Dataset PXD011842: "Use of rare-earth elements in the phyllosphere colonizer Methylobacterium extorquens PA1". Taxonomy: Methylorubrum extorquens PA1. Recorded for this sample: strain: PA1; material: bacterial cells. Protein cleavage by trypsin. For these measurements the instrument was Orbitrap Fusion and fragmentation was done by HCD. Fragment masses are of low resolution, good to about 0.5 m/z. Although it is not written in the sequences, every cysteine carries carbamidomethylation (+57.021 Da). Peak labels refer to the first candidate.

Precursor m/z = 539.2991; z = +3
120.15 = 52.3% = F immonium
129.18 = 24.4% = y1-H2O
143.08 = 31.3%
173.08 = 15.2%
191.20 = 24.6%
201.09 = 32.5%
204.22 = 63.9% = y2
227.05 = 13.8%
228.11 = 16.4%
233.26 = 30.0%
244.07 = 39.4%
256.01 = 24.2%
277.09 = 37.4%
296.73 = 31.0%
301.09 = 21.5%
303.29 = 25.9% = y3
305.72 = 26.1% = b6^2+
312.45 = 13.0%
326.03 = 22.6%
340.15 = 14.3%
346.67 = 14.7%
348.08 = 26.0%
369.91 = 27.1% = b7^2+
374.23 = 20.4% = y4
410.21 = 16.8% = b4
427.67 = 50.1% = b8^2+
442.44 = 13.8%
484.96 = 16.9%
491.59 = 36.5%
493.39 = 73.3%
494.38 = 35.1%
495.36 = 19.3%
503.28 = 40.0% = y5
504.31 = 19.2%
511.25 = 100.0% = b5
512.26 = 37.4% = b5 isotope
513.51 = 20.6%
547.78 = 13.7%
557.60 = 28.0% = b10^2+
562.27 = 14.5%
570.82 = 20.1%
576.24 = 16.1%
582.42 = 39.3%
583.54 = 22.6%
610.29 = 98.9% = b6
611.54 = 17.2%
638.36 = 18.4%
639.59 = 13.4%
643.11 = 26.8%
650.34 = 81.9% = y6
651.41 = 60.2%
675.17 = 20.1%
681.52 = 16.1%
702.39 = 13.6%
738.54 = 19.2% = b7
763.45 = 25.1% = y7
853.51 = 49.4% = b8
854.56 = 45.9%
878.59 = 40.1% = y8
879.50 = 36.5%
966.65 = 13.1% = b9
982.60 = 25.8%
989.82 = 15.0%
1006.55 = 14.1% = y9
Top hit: GRPVTVQDLFEAVGK
Probability: 99%
Molecular formula: C72H118N20O22; Precursor error: +1.6 ppm; Explained intensity: 44%; Backbone bonds with an ion: 10 of 14; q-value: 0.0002; Protein: Dihydroxy-acid dehydratase (ilvD, A0A1P8QVI2); Taxon: Methylorubrum extorquens